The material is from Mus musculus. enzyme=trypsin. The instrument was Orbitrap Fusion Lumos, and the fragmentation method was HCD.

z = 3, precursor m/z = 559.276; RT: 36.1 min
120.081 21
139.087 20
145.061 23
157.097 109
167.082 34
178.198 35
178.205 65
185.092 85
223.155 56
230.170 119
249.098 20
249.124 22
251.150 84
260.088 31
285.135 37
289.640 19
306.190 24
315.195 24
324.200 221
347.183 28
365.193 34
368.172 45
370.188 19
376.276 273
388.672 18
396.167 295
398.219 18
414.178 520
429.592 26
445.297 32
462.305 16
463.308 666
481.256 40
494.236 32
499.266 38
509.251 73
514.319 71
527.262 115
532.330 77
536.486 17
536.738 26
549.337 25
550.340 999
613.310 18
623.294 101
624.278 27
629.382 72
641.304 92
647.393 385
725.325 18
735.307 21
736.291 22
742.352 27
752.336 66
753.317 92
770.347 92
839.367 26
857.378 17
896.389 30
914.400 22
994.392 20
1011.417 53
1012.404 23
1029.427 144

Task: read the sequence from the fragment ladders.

Precursor m/z 559.276 at 3+ works out to 1674.806 Da neutral mass.

Here is the y series, read from the C-terminus and starting from water plus a proton (19.018):
y1 376.276: +357.258 = K(+229.16)
y2 463.308: +87.032 = S
y3 550.340: +87.032 = S
y4 647.393: +97.053 = P
Final y -> MH+: 1028.42 = a gap, left open

Reading from the N-terminal end, the b series starts at a proton (1.007):
b ion 414.178: +413.171 = a gap, left open
b ion 527.262: +113.084 = L/I
b ion 641.304: +114.042 = N
b ion 770.347: +129.043 = E
b ion 857.378: +87.031 = S
b ion 914.400: +57.022 = G
b ion 1029.427: +115.027 = D

What the steps support is [gap 413.171]LNESGDPSSK[TMT6plex]; they leave the rest open. L stands for leucine or isoleucine, which have the same mass.

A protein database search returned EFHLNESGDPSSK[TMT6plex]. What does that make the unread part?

413.171 Da is EFH, whose residues add up to 413.170.
The peptide's calculated mass is 1674.805 Da.

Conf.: 99%
Assigned peaks:
- 376.276: y1 +K[TMT6plex]
- 463.308: y2 +S
- 550.340: y3 +S
- 647.393: y4 +P
- 324.200: y4^2
- 414.178: b3 +EFH
- 527.262: b4 +L
- 641.304: b5 +N
- 770.347: b6 +E
- 857.378: b7 +S
- 914.400: b8 +G
- 1029.427: b9 +D
- 445.297: y2-18
- 223.155: y2-18^2
- 532.330: y3-18
- 629.382: y4-18
- 315.195: y4-18^2
- 396.167: b3-18
- 509.251: b4-18
- 623.294: b5-18
- 624.278: b5-17
- 752.336: b6-18
- 753.317: b6-17
- 839.367: b7-18
- 896.389: b8-18
- 1011.417: b9-18
- 1012.404: b9-17
- 249.124: a2
- 499.266: a4
- 613.310: a5
- 742.352: a6
- 145.061: SG internal
- 157.097: PS-28 internal
- 167.082: PS-18 internal
- 185.092: PS internal
- 251.150: HL internal
- 260.088: SGD internal
- 285.135: FH internal
- 365.193: HLN internal
- 398.219: FHL internal
- 494.236: HLNE internal
- 120.081: Imm-F
- 230.170: intact tag